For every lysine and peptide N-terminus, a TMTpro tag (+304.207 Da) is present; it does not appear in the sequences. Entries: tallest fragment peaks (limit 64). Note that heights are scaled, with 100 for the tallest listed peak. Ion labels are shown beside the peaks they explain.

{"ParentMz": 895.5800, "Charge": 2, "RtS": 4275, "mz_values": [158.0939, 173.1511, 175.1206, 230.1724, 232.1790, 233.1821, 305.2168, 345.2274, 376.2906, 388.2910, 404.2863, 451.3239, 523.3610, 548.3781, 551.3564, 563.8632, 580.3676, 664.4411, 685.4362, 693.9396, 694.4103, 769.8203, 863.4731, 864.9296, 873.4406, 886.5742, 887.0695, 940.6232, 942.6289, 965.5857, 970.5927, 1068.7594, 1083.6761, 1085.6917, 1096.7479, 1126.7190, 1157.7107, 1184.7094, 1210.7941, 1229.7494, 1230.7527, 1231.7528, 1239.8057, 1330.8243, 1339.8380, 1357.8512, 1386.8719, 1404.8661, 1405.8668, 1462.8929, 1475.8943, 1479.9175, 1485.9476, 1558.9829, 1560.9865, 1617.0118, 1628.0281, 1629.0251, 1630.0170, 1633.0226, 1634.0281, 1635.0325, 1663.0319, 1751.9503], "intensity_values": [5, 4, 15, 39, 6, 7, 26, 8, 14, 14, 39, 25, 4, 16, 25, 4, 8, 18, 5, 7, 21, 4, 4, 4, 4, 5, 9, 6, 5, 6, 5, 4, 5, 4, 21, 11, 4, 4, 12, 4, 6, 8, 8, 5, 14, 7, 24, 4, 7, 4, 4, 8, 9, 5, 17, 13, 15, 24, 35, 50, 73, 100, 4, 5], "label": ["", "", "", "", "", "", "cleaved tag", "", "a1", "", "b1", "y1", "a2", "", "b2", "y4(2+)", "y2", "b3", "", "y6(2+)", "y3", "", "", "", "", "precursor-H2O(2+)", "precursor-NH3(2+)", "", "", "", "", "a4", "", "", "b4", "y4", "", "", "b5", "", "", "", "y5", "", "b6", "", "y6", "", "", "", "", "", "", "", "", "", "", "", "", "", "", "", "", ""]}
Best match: VFLKNEK [99%]
Calculated monoisotopic mass: 1789.1283 Da; Error: +9.6 ppm; Matched intensity: 34%; Cleavages seen: 6 of 6; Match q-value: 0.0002; Protein: Inorganic pyrophosphatase (Ppa1, Q9D819); Position in protein: 19-25; Neutral mass: 1789.145 Da

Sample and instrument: Organism of origin: Mus musculus. Peptides were generated by digestion with trypsin. Tandem mass spectra were obtained on Orbitrap Exploris 480 by means of HCD fragmentation.